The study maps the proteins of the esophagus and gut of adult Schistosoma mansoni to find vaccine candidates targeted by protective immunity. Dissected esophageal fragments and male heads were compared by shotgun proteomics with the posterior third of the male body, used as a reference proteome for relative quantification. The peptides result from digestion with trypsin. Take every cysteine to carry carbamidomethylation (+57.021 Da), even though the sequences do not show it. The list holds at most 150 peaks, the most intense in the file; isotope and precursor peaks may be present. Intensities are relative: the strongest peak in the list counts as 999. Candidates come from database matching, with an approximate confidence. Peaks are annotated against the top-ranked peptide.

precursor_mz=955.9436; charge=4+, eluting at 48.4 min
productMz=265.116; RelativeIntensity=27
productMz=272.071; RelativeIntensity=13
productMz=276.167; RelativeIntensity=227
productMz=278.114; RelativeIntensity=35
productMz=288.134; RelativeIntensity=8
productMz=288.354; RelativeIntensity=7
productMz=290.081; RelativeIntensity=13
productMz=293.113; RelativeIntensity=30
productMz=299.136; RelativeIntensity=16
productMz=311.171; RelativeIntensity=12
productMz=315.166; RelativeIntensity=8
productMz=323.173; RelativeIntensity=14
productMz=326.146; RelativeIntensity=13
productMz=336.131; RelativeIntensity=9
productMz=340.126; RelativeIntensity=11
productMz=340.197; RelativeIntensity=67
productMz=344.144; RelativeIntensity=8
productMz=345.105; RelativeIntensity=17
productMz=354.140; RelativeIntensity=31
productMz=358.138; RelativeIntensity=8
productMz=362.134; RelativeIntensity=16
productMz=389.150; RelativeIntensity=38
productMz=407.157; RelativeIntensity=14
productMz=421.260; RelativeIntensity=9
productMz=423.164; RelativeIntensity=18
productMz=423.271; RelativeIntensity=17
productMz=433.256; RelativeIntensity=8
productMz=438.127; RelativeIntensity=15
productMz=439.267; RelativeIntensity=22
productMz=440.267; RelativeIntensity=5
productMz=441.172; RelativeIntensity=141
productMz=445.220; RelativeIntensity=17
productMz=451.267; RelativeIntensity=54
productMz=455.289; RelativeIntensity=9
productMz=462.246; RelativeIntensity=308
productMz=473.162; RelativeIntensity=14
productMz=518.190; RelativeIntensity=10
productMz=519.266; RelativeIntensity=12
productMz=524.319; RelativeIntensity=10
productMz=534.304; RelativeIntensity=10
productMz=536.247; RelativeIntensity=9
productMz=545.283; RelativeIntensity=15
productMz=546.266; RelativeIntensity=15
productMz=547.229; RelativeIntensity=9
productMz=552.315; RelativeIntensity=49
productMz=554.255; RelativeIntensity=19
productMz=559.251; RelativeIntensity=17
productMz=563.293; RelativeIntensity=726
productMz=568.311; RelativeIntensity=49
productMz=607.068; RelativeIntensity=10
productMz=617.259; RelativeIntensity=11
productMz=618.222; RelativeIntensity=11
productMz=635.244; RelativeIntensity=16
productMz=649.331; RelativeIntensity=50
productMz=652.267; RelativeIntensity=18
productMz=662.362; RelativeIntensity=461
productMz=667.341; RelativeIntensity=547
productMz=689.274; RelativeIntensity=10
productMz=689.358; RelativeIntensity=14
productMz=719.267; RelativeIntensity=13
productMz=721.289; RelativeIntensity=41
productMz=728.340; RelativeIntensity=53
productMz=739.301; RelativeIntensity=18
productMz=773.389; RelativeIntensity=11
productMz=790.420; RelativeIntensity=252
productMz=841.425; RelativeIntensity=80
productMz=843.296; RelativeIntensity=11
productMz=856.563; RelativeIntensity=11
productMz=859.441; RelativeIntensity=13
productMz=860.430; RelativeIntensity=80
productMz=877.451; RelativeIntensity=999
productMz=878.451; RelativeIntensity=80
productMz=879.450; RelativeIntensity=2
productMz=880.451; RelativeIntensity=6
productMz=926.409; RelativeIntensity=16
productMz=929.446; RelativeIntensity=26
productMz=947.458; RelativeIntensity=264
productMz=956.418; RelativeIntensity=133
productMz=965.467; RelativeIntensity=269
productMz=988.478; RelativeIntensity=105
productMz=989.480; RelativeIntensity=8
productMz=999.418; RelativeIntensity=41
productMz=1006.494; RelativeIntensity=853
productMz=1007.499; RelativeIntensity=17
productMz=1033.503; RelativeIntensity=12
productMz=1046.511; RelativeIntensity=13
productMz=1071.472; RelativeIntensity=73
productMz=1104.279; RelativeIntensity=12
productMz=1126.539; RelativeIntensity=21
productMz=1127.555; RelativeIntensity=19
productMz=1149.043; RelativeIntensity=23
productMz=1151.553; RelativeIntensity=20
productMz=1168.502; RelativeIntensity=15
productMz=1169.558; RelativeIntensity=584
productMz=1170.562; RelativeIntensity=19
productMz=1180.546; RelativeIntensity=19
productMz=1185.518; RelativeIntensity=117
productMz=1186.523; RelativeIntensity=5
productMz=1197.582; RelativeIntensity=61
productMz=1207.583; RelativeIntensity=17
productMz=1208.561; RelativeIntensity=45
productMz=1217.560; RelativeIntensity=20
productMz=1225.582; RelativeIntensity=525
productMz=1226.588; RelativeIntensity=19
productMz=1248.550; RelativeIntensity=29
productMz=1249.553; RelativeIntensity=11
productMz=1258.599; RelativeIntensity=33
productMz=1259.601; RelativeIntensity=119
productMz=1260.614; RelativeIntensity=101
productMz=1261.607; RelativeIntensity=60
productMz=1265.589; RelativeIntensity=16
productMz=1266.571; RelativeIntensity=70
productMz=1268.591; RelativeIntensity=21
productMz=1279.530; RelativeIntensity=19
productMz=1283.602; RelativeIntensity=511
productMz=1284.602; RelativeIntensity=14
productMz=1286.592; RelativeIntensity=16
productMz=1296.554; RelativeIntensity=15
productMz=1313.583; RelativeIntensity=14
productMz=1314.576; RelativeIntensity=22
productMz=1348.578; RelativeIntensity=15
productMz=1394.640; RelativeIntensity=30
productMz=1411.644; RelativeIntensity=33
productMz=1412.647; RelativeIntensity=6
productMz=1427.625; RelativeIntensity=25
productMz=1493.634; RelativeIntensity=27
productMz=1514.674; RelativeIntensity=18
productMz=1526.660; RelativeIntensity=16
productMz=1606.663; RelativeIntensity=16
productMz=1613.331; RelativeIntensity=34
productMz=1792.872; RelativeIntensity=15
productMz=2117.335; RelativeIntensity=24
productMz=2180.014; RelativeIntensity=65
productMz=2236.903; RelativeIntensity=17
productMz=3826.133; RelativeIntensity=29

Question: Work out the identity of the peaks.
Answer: 276.167 y2, 462.246 y3, 563.293 y4, 662.362 y5, 790.420 y6, 877.451 y7, 1006.494 y8, 1169.558 y9, 1283.602 y10, 451.267 b4, 552.315 b5, 667.341 b6, 965.467 b9, 1225.582 b11, 1792.872 b16, 1033.503 b18++, 445.220 y3-NH3, 545.283 y4-H2O, 546.266 y4-NH3, 323.173 y5-NH3++, 773.389 y6-NH3, 859.441 y7-H2O, 988.478 y8-H2O, 1151.553 y9-H2O, 1265.589 y10-H2O, 1266.571 y10-NH3, 1394.640 y11-NH3, 926.409 y15-NH3++, 433.256 b4-H2O, 534.304 b5-H2O, 649.331 b6-H2O, 860.430 b8-H2O, 947.458 b9-H2O, 1207.583 b11-H2O, 1208.561 b11-NH3, 423.271 a4, 524.319 a5, 1197.582 a11, 265.116 internal-YE-CO, 272.071 internal-EC-H2O, 278.114 internal-NY, 288.134 internal-TW, 290.081 internal-EC, 293.113 internal-YE, 299.136 internal-PNS, 315.166 internal-SQV, 326.146 internal-SHT, 336.131 internal-HTD-H2O, 340.197 internal-PNK, 344.144 internal-IDD, 345.105 internal-DDN, 354.140 internal-HTD, 358.138 internal-DNQ, 389.150 internal-VEC, 407.157 internal-NYE, 439.267 internal-PNKV, 441.172 internal-SHTD, 473.162 internal-DDNQ, 518.190 internal-ECID, 559.251 internal-PNSPY, 568.311 internal-PNKVE, 728.340 internal-PNKVEC, 440.267 internal-PNKV iso1, 878.451 y7 iso1, 879.450 y7 iso2, 989.480 y8-H2O iso1, 1007.499 y8 iso1, 1170.562 y9 iso1, 1226.588 b11 iso1, 1284.602 y10 iso1

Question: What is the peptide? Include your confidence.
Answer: LISHTDPNSPYPNKVECIDDNQNYESQVTWTR (99%)

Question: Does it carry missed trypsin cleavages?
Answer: The peptide has 1, after K14.

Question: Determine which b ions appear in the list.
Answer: b4, b5, b6, b9, b11, b16 and b18.